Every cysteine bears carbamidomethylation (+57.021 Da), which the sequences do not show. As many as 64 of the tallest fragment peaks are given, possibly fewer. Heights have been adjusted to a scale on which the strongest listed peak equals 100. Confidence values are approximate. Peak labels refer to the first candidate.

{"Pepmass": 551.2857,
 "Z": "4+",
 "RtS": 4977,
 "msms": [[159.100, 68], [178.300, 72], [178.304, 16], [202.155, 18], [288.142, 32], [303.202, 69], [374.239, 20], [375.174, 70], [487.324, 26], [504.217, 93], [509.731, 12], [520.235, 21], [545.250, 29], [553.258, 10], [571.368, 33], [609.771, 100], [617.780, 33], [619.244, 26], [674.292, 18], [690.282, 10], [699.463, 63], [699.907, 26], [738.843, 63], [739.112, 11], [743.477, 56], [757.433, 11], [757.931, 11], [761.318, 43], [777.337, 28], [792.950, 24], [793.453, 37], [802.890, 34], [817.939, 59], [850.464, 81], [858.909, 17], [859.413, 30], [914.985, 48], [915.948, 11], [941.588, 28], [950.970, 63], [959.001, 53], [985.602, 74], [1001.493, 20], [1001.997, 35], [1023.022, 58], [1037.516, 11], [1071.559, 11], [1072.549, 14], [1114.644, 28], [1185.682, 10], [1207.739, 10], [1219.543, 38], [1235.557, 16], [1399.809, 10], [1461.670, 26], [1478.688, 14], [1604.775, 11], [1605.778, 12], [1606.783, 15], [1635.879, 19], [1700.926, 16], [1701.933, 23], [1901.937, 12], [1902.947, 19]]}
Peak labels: 520.235 y4 | 777.337 y7 | 1604.775 y14 | 159.100 z1 | 288.142 z2 | 375.174 z3 | 504.217 z4 | 619.244 z5 | 690.282 z6 | 761.318 z7 | 509.731 z9++ | 545.250 z10++ | 609.771 z11++ | 674.292 z12++ | 858.909 z15++ | 950.970 z17++ | 1001.493 z18++ | 202.155 c2 | 303.202 c3 | 374.239 c4 | 487.324 c5 | 743.477 c7 | 985.602 c9 | 1114.644 c10 | 1185.682 c11 | 757.433 c14++ | 792.950 c15++ | 850.464 c16++ | 914.985 c17++ | 1023.022 c19++ | 1219.543 z11+H | 1461.670 z13+H | 1901.937 z17+H | 757.931 c14++ 13C | 793.453 c15++ 13C | 859.413 z15++ 13C | 1001.997 z18++ 13C | 1605.778 y14 13C | 1606.783 y14 13C2 | 1902.947 z17+H 13C
Ranked matches:
- LATALQKLEEAEKAADESER: 0.99
Chemical formula: C92H156N26O36
Intensity explained: 68%
Backbone bonds with an ion: 16 of 19
Measured neutral mass: 2201.114 Da

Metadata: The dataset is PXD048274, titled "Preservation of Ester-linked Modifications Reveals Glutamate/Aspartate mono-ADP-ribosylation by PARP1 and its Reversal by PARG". Sample: Homo sapiens. Conditions of this sample: strain: U2OS; material: cells; genotype: HPF1 knockout; treatment: hydrogen peroxide; dose: 2 mM; time: 10 min; extract: whole cell lysate, mono-ADP-ribose peptide enrichment. The peptides result from digestion with trypsin. Run on Orbitrap Fusion Lumos, fragmented with ETD.